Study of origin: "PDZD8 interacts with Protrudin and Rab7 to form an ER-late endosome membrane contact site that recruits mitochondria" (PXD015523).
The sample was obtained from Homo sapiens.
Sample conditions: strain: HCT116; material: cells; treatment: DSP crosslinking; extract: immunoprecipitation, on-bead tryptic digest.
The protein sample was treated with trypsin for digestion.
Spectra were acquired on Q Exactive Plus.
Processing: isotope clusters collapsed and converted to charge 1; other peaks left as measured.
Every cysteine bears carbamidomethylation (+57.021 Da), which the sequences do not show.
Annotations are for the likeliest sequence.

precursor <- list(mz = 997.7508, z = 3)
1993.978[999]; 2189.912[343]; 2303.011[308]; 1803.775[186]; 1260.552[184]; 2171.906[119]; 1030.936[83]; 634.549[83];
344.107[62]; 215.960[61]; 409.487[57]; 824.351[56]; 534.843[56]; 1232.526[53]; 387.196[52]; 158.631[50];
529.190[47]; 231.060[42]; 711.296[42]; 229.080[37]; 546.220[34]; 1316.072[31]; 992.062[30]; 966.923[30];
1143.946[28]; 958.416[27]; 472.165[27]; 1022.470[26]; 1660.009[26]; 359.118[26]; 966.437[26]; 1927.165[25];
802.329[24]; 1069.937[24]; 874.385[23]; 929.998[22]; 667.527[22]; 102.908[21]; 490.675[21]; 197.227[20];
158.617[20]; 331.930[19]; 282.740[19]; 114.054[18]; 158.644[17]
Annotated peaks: {"114.054": "b(1)", "229.080": "b(2)", "231.060": "DD internal", "344.107": "b(3)", "359.118": "DDQ internal", "387.196": "y(3)", "472.165": "b(4)", "529.190": "b(5)", "824.351": "y(15)++", "966.437": "y(18)++", "992.062": "parent-NH3+++", "1030.936": "y(19)++", "1260.552": "y(23)++", "1316.072": "y(24)-NH3++", "1803.775": "y(17)", "2171.906": "y(20)-H2O", "2189.912": "y(20)", "2303.011": "y(21)"}
Match: [+42.0106]-ADDQGCIEEQGVEDSANEDSVDAKPDR (0.90)
Modified residues: acetylation on the N-terminus | Elemental formula: C117H183N35O55S | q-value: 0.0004 | Protein: Caspase-7 (CASP7, P55210) | Protein positions: 2-28 | Species: Homo sapiens | Order taken from the database: G11-V12, E13-K24, P25-R27